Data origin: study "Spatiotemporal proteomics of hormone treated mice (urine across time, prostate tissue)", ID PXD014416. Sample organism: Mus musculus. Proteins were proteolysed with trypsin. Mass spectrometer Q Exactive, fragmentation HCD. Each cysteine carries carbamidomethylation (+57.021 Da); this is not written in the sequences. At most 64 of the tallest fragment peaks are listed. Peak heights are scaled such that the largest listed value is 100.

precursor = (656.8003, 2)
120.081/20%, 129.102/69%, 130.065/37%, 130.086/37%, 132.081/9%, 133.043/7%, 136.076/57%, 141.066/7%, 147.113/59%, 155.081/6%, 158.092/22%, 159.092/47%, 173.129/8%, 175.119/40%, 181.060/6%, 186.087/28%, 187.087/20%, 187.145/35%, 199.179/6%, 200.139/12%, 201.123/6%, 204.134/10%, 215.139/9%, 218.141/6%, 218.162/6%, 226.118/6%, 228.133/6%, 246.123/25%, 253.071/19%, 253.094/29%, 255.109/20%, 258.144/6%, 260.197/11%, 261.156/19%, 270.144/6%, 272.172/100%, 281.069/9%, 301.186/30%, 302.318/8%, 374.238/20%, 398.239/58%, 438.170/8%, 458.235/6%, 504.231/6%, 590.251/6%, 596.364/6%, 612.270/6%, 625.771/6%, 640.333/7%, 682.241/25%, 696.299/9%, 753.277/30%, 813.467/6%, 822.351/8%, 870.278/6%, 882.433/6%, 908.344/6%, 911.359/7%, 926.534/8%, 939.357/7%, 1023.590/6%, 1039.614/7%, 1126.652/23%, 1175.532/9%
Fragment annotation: y1-H2O 129.102, y1-NH3 130.086, y1 147.113, imm(W) 159.092, b2 253.094, y2 260.197, y3 374.238, b4 438.170, b6 682.241, b7 753.277, a8 911.359, b8 939.357, y10 1175.532
Sequence: HDNAEDAWNLK
Confidence: confident
Next best: none found
Calculated mass: 1311.5844 Da; Mass error: +1.3 ppm; Bond coverage: 8 of 10; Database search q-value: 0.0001; Species: Mus musculus; Neutral mass: 1311.586 Da; Residues whose order the peaks leave open: N3-A4, E5-D6